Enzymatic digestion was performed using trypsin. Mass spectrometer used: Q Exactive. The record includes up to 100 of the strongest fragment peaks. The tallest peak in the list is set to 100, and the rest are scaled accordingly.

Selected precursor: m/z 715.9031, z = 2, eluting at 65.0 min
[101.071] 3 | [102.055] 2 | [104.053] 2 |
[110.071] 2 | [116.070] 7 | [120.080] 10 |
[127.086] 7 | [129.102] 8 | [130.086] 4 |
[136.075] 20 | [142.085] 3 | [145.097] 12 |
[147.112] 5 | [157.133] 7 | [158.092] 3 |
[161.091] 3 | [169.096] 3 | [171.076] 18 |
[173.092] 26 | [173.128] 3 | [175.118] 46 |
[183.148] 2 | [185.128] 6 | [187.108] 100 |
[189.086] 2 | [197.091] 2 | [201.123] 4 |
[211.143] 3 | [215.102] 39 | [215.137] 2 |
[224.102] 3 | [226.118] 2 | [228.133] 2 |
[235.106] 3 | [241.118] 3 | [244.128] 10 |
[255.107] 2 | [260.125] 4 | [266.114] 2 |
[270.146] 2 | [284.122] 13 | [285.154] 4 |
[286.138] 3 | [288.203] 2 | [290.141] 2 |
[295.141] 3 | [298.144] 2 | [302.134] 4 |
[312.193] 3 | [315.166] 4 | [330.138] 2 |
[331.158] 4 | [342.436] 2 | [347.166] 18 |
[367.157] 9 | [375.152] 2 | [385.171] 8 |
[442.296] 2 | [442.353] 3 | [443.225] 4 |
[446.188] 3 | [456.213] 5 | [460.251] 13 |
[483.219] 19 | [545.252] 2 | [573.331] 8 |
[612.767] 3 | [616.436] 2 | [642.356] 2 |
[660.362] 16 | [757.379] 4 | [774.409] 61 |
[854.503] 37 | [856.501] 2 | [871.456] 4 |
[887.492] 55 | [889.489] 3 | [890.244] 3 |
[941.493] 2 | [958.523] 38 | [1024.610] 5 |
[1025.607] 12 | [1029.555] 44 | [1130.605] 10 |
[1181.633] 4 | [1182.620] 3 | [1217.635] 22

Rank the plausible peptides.
TAAYGLPLVQELR
Conf.: 95%

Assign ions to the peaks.
y1 175.118
y2 288.203
y7 854.503
y9 1024.610
b2 173.092
b3 244.128
y1-17 158.092
b3-18 226.118
a2 145.097
Imm-Q 101.071
Imm-E 102.055
Imm-Y 136.075
Apparently also in the isolation window: DVSTAAINSLIGDR [z=2] - b2 215.102, b3 302.134, y3 347.166, y4 460.251, b6 545.252, y5 573.331, y6 660.362, y7 774.409, y8 887.492, y9 958.523